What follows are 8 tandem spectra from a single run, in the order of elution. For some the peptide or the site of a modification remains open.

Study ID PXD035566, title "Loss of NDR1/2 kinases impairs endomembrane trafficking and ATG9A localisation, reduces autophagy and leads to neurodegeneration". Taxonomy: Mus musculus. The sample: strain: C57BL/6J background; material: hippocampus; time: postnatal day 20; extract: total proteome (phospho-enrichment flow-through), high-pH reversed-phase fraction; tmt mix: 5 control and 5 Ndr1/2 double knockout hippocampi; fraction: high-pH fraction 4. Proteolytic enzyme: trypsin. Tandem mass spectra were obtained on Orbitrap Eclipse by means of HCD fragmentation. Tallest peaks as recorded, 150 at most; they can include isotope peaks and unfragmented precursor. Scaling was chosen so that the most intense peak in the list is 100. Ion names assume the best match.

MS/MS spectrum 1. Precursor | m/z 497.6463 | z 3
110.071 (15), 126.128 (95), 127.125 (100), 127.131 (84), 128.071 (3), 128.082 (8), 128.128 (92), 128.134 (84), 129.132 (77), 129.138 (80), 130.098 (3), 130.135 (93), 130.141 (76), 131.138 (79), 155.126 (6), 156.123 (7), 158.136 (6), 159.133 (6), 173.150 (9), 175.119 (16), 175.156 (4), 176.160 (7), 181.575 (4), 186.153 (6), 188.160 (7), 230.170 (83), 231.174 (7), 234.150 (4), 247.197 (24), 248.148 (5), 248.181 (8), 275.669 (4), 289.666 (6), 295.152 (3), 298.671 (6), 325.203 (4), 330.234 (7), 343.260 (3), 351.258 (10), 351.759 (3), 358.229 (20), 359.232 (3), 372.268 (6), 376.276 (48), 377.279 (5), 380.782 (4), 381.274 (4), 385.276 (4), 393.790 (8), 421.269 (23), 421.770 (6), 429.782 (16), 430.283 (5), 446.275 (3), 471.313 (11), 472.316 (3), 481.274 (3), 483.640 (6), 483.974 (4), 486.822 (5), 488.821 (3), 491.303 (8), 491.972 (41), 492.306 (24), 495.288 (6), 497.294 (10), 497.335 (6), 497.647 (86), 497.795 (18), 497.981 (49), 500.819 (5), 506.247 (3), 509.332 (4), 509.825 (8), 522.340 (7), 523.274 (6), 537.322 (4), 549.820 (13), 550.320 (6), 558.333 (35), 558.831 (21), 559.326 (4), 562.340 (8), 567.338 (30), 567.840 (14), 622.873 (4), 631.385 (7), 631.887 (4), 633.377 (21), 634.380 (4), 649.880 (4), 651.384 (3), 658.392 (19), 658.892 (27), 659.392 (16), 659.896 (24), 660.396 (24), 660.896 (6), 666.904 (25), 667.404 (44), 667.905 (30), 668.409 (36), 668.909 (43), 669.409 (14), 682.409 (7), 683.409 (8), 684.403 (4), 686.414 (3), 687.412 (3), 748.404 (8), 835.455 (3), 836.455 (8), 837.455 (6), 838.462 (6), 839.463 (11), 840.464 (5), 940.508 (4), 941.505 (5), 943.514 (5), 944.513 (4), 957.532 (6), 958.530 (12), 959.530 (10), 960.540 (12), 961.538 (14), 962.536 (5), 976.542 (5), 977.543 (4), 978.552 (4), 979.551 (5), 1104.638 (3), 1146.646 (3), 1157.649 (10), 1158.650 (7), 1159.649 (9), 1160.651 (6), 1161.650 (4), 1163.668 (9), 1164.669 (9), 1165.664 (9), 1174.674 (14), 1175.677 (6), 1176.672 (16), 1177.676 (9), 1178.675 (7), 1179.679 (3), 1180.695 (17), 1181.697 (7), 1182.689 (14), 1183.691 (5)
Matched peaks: {"376.276": "y1+", "491.303": "y2+", "562.340": "y3+", "633.377": "y4+", "748.404": "y5+", "372.268": "b2++", "429.782": "b3++", "500.819": "b5++", "558.333": "b6++", "421.269": "b3-NH3++", "549.820": "b6-NH3++", "491.972": "precursor-NH3+++", "497.647": "precursor+++", "230.170": "tag ion", "126.128": "reporter", "127.125": "reporter", "127.131": "reporter", "128.128": "reporter", "128.134": "reporter", "129.132": "reporter", "129.138": "reporter", "130.135": "reporter", "130.141": "reporter", "131.138": "reporter", "231.174": "tag ion M+1", "377.279": "y1+ M+1", "421.770": "b3-NH3++ M+1", "430.283": "b3++ M+1", "492.306": "precursor-NH3+++ M+1", "497.981": "precursor+++ M+1", "550.320": "b6-NH3++ M+1", "558.831": "b6++ M+1", "634.380": "y4+ M+1"}
Call: [+229.1629]-K[+229.1629]RDAADK[+229.1629] - favoured

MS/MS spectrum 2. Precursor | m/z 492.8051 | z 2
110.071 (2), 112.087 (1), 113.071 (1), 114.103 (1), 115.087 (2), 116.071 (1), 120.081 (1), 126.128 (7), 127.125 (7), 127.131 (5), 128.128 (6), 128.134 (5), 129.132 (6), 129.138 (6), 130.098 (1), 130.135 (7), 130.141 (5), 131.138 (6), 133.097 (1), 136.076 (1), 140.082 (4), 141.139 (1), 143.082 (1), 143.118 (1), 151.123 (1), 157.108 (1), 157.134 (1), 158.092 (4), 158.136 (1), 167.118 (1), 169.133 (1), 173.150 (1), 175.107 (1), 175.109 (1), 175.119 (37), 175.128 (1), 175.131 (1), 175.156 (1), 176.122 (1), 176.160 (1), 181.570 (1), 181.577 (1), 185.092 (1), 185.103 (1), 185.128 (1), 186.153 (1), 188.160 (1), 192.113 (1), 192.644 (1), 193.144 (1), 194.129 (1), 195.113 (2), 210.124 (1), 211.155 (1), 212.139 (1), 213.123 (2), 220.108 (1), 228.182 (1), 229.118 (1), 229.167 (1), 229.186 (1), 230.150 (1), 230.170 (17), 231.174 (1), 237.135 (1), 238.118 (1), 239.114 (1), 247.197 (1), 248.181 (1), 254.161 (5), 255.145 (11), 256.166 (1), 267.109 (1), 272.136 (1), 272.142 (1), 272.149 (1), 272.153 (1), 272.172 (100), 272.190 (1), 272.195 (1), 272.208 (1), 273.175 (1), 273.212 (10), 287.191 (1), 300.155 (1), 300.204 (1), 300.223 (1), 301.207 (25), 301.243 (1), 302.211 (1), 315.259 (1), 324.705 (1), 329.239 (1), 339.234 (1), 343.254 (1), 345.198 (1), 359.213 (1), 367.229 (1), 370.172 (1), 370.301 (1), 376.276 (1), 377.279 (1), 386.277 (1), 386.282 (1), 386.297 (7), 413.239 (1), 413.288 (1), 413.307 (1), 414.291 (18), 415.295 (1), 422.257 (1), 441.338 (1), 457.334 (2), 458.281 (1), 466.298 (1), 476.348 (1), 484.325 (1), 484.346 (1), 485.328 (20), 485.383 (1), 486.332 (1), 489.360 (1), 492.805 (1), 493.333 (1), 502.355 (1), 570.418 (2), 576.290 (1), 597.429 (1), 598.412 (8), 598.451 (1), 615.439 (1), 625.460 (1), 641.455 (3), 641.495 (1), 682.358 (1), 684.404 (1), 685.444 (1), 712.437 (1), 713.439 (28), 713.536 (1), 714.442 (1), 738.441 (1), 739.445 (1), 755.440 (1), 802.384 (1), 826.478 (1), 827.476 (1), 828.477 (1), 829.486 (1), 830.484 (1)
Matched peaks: {"175.119": "y1+", "272.172": "y2+", "684.404": "y6+", "301.207": "b1+", "414.291": "b2+", "485.328": "b3+", "598.412": "b4+", "713.439": "b5+", "157.108": "y1-H2O+", "158.092": "y1-NH3+", "254.161": "y2-H2O+", "255.145": "y2-NH3+", "370.172": "y3-NH3+", "273.212": "a1+", "386.297": "a2+", "457.334": "a3+", "570.418": "a4+", "685.444": "a5+", "492.805": "precursor++", "157.134": "int(IA-CO)", "185.128": "int(IA)", "229.118": "int(LD)", "300.155": "int(ALD)", "413.239": "int(IALD)", "112.087": "imm. R-NH3", "230.170": "tag ion", "126.128": "reporter", "127.125": "reporter", "127.131": "reporter", "128.128": "reporter", "128.134": "reporter", "129.132": "reporter", "129.138": "reporter", "130.135": "reporter", "130.141": "reporter", "131.138": "reporter", "158.136": "int(IA-CO) M+1", "231.174": "tag ion M+1", "302.211": "b1+ M+1", "415.295": "b2+ M+1", "486.332": "b3+ M+1", "714.442": "b5+ M+1"}
Call: [+229.1629]-AIALDPR - probable

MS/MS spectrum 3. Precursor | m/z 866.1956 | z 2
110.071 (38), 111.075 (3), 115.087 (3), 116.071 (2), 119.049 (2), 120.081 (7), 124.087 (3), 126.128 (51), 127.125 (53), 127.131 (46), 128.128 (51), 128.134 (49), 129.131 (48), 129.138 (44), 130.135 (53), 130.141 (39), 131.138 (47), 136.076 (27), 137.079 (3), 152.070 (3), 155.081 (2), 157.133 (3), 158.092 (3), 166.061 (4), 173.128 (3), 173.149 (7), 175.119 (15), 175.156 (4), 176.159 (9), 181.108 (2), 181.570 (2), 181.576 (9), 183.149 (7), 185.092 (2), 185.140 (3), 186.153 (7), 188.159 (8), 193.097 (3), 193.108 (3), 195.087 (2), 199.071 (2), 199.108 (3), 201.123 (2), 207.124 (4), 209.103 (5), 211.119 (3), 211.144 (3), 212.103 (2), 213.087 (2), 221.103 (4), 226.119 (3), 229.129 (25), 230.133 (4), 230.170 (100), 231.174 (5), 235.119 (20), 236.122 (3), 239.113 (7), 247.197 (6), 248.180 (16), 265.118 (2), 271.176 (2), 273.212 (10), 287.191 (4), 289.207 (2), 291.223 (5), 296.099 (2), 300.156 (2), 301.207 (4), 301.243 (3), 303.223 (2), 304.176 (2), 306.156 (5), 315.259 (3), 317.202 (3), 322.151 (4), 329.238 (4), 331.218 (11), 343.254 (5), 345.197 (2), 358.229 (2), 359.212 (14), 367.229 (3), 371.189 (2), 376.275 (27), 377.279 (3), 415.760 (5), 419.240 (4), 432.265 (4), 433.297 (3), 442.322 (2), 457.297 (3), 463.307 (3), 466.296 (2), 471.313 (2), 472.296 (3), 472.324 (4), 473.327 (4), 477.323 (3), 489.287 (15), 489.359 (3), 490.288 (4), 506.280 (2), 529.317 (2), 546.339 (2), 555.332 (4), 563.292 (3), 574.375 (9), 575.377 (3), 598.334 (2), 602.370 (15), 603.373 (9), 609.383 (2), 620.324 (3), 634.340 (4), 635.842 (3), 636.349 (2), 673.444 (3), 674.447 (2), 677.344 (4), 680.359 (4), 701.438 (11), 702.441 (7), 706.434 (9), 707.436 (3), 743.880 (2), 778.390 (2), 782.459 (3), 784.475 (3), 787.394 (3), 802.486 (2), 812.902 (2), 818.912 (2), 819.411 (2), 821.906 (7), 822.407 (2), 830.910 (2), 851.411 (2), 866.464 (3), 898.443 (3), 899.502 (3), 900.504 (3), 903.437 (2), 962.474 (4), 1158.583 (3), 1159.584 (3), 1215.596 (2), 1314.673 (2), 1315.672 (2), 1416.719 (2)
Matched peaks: none made
Call: unassigned

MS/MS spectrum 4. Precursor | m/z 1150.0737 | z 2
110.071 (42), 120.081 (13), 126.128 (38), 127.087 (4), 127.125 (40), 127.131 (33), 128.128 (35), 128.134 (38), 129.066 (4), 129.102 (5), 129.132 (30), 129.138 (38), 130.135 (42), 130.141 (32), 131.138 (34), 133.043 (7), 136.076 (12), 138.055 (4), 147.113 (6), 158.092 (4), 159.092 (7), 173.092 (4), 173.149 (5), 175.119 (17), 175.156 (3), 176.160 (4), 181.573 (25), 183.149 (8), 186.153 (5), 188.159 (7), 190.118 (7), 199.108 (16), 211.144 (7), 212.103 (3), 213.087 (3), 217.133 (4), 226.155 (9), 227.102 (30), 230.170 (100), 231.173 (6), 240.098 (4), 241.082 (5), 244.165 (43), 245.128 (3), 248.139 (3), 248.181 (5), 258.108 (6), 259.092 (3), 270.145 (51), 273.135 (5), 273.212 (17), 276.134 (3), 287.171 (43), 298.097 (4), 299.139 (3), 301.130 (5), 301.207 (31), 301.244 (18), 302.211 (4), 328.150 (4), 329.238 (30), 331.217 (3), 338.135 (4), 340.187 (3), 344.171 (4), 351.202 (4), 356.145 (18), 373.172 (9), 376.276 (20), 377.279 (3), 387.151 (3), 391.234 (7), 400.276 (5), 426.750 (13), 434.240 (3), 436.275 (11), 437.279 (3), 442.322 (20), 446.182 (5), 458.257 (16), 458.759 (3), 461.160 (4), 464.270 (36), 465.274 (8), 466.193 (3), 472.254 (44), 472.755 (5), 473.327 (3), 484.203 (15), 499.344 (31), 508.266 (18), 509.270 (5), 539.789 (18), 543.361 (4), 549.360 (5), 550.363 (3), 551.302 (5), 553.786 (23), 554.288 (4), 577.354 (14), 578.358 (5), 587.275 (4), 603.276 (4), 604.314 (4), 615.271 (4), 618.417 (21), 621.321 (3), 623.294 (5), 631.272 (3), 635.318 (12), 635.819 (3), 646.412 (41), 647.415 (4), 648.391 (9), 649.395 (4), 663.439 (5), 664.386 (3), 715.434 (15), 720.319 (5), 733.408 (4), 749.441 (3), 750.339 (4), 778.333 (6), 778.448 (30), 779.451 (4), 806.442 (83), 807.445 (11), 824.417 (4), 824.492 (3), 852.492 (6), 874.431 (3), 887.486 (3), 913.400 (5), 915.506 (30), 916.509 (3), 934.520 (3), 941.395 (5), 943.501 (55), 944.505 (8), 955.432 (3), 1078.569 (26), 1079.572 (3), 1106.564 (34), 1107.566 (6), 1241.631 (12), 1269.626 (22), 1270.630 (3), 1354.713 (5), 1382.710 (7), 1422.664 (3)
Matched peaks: none made
Call: unidentified
Several fragments fit a peptide of similar m/z: [+229.1629]-AYIATQGPLAETTEDFWR, 2+, precursor 1149.58. Ions: y1+ 175.119, b2+ 464.270, y3+ 508.266, b3+ 577.354, y4+ 623.294, b4+ 648.391, b5+ 749.441, b7+ 934.520

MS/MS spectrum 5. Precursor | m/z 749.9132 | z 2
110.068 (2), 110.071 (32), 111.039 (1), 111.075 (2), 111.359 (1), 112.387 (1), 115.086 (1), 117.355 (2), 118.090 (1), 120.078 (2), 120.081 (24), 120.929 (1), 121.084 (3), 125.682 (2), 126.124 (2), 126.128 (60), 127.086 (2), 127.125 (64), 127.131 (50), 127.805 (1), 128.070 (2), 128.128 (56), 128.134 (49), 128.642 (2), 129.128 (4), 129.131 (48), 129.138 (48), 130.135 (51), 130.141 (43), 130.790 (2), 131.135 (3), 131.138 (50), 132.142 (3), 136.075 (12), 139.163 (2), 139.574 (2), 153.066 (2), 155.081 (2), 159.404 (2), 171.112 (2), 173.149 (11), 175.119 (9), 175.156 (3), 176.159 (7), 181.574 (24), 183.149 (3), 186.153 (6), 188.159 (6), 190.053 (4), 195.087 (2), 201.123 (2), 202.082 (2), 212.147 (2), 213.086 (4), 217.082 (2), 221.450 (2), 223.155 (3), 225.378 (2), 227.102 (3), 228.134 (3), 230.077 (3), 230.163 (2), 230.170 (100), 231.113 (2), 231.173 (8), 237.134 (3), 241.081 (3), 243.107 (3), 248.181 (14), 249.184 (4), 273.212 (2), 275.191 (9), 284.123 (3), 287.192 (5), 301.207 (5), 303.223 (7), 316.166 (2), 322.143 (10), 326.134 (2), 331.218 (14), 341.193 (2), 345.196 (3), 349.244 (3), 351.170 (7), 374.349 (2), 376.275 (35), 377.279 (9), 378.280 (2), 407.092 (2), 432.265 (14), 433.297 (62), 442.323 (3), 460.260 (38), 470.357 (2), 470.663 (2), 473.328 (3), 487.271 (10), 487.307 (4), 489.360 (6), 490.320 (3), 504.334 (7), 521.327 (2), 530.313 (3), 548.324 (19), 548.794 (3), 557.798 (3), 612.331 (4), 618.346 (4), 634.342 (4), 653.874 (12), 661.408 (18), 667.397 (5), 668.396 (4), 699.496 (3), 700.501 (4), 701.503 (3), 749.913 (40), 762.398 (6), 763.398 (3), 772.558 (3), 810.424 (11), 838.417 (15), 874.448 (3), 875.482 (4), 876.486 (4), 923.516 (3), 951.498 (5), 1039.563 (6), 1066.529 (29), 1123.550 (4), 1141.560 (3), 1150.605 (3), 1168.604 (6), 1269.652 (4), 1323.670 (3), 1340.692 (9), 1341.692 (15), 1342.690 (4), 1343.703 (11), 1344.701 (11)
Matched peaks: none made
Call: unknown

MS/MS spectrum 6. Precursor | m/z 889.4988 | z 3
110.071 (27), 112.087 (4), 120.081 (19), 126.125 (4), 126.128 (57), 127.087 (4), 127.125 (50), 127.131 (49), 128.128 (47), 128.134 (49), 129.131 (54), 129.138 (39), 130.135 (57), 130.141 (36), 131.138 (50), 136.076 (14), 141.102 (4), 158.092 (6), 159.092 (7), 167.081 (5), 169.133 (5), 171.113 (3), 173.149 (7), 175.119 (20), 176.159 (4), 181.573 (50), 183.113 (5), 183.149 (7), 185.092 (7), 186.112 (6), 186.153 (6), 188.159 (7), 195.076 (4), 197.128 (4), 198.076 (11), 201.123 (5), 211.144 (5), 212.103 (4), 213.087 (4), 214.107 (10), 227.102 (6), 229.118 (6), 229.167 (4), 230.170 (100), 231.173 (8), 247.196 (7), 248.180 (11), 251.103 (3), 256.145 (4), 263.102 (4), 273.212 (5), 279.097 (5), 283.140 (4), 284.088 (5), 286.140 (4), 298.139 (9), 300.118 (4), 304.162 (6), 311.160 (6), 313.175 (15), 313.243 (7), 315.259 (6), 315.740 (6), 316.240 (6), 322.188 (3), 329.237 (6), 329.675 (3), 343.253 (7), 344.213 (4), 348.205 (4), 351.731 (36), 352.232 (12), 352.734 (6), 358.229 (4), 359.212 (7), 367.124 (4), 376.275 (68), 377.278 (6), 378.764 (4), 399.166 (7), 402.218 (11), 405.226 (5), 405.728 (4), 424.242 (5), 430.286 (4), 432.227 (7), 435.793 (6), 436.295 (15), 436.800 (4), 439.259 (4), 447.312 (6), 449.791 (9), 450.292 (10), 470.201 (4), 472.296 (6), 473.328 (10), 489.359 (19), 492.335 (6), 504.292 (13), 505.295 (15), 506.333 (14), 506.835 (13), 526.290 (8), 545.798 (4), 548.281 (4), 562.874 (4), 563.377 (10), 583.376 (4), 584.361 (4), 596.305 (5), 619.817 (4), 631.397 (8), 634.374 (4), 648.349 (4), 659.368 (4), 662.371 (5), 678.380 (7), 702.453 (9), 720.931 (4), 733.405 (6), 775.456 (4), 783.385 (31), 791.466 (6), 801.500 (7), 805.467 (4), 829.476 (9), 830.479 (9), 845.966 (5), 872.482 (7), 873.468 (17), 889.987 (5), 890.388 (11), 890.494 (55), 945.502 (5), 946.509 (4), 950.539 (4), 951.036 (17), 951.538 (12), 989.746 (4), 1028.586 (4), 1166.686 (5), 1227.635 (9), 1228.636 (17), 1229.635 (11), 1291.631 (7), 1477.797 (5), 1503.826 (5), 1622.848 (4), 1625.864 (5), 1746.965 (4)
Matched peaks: {"175.119": "y1+", "304.162": "y2+", "659.368": "y5+", "829.476": "y7+", "1227.635": "y10+", "702.453": "b2+", "351.731": "b2++", "449.791": "b4++", "506.333": "b5++", "562.874": "b6++", "158.092": "y1-NH3+", "112.087": "imm. R-NH3", "159.092": "imm. W", "230.170": "tag ion", "126.125": "reporter", "126.128": "reporter", "127.125": "reporter", "127.131": "reporter", "128.128": "reporter", "128.134": "reporter", "129.131": "reporter", "129.138": "reporter", "130.135": "reporter", "130.141": "reporter", "131.138": "reporter", "231.173": "tag ion M+1", "352.232": "b2++ M+1", "352.734": "b2++ M+2", "450.292": "b4++ M+1", "506.835": "b5++ M+1", "830.479": "y7+ M+1"}
Call: [+229.1629]-K[+229.1629]DPVLLAEDPWDAVLLEER - favoured

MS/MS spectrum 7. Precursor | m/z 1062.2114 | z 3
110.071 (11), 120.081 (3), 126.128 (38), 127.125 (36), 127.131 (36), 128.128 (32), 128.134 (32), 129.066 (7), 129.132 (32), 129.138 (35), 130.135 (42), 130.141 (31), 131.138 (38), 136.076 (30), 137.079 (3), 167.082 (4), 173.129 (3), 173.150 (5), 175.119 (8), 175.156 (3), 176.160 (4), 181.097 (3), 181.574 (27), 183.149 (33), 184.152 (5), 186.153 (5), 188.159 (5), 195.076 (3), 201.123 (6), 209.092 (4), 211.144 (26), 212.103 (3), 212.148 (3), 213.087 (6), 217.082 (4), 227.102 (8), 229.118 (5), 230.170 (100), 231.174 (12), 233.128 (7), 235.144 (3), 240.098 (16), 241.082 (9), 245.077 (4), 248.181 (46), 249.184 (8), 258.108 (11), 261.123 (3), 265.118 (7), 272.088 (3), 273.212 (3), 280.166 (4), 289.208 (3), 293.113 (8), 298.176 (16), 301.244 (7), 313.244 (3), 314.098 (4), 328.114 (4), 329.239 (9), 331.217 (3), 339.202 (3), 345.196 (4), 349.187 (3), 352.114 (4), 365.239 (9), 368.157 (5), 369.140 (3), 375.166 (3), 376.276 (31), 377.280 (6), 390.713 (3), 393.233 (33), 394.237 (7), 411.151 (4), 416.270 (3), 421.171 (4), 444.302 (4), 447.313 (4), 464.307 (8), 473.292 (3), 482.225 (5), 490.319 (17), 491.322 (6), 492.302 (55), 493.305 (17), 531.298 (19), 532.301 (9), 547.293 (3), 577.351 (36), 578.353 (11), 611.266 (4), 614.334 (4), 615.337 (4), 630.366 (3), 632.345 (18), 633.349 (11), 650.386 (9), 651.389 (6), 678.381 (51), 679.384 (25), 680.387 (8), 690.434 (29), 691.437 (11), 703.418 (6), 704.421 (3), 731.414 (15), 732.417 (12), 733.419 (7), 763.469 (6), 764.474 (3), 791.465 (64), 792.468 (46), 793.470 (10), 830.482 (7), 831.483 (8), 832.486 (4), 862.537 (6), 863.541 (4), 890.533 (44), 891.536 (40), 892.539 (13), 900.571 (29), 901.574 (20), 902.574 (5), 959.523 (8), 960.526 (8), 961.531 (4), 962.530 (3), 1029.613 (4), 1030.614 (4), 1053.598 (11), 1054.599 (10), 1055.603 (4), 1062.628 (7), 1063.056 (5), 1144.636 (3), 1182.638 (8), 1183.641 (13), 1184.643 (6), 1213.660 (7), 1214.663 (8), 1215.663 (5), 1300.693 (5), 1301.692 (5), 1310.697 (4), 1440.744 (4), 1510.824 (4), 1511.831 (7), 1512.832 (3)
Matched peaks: none made
Call: unassigned

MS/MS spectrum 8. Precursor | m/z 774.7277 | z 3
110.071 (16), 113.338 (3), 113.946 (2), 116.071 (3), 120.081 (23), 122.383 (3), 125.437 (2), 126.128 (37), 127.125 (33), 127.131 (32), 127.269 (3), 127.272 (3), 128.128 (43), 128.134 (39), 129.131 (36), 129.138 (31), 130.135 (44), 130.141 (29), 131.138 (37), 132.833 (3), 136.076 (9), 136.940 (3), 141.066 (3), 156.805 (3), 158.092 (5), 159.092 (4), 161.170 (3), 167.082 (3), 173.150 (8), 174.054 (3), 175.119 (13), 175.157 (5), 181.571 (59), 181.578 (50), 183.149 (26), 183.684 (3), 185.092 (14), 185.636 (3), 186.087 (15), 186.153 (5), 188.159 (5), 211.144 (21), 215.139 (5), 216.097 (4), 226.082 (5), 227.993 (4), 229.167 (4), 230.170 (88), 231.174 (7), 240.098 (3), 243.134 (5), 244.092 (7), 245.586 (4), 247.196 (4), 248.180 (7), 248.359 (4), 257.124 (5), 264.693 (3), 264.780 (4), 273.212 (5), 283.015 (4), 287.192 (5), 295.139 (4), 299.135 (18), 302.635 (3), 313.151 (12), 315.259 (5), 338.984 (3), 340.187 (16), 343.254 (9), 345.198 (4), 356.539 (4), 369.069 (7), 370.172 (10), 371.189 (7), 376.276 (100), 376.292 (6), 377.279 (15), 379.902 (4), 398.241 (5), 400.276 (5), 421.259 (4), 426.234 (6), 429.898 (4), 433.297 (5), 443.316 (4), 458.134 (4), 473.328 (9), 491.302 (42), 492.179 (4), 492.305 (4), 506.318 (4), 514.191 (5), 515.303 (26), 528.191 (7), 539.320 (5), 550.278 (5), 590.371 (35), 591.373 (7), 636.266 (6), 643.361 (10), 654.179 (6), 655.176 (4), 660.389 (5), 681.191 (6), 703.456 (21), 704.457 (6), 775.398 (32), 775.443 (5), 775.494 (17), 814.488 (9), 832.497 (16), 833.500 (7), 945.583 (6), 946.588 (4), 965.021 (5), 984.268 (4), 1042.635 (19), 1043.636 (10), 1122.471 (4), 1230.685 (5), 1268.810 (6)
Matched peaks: none made
Call: no reliable match